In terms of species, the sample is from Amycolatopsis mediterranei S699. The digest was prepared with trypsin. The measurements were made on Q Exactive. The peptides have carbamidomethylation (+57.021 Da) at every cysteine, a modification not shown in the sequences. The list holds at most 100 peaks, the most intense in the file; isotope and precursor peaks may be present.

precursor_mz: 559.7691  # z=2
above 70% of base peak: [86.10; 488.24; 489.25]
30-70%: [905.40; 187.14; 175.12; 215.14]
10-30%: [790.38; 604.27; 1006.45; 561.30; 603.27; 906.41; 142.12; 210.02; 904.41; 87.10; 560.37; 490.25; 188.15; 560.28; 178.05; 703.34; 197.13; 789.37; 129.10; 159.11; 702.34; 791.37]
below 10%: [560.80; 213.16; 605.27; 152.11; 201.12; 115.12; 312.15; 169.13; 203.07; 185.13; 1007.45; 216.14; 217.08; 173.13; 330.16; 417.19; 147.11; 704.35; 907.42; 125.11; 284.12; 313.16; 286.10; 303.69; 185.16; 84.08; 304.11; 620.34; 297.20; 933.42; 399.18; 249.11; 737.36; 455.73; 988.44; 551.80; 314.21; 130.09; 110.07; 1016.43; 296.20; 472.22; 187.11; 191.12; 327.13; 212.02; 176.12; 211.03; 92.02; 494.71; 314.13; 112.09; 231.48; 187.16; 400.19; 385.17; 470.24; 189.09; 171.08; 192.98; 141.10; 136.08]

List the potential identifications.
{"LTDSVDPTDR": "confident"}

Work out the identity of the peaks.
86.10 [imm L/I], 87.10 [imm L/I M+1], 112.09 [imm R-NH3], 159.11 [int. SV-CO], 175.12 [y1+], 176.12 [y1+ M+1], 187.11 [int. SV], 187.14 [a2+], 188.15 [a2+ M+1], 189.09 [int. TD-CO], 197.13 [b2-H2O+], 203.07 [int. DS], 215.14 [b2+], 216.14 [b2+ M+1], 217.08 [int. TD], 286.10 [int. TDS-H2O], 304.11 [int. TDS], 312.15 [b3-H2O+], 313.16 [b3-H2O+ M+1], 330.16 [b3+], 399.18 [b4-H2O+], 417.19 [b4+], 488.24 [y4+], 494.71 [y9-NH3++], 603.27 [y5+], 702.34 [y6+], 789.37 [y7+]